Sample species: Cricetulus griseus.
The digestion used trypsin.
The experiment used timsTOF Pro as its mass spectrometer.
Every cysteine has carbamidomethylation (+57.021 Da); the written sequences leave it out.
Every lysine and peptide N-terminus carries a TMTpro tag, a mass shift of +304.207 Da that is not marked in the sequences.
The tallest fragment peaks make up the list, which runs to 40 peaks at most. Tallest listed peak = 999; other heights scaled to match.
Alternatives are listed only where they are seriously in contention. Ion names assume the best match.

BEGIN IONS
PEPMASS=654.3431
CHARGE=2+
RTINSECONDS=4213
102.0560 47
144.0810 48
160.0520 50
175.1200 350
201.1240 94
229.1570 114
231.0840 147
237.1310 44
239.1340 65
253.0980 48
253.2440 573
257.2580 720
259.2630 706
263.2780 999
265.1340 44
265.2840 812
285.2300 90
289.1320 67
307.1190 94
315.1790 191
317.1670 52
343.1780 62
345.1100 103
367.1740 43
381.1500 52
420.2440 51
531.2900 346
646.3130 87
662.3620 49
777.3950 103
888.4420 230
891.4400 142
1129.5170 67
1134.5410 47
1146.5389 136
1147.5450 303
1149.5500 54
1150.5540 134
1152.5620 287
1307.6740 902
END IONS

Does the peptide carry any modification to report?
No, none.

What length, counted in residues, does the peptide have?
Length: 9 residues.

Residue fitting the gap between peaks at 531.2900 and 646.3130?
Between the peaks lies a gap of 115.0230, matching aspartate (D), for which the residue mass is 115.0269.

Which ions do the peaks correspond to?
y1 +R = 175.1200 | y5 = 531.2900 | y6 +D = 646.3130 | y8 +LE = 888.4420 | b1 +D = 420.2440 | b3 +LE = 662.3620 | b4 +D = 777.3950 | b6 +GG = 891.4400 | parent = 1307.6740 | imm. E = 102.0560

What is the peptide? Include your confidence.
DLEDGGLER, secure, 99%

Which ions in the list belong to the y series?
y1, y5, y6 and y8.